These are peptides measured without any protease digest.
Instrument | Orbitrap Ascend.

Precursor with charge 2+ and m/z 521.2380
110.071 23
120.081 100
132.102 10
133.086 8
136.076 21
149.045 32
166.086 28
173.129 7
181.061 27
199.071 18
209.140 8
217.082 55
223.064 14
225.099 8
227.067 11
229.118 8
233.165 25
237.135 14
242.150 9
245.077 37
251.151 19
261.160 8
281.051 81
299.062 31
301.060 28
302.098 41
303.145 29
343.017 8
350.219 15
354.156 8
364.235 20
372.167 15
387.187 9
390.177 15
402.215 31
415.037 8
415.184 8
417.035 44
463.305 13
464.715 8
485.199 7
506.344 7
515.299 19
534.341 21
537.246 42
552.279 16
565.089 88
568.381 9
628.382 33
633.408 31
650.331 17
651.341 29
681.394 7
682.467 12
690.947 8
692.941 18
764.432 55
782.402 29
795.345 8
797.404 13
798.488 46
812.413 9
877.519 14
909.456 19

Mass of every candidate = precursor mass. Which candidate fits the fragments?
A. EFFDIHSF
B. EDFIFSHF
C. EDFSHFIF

B - EDFIFSHF. Totals of matched b and y ions: 2 for A, 7 for B and 4 for C.

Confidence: very strong
Fragment ions: 120.081 = imm(F); 217.082 = a2; 537.246 = y4; 245.077 = b2; 303.145 = y2; 166.086 = y1; 110.071 = imm(H); 650.331 = y5; 372.167 = y3-H2O; 390.177 = y3; 797.404 = y6; 227.067 = b2-H2O
Looks chimeric with: DEGLIIHVF (2+, m/z 521.78): 302.098 = b3; 402.215 = y3; 415.184 = b4; 515.299 = y4; 628.382 = y5; 798.488 = y7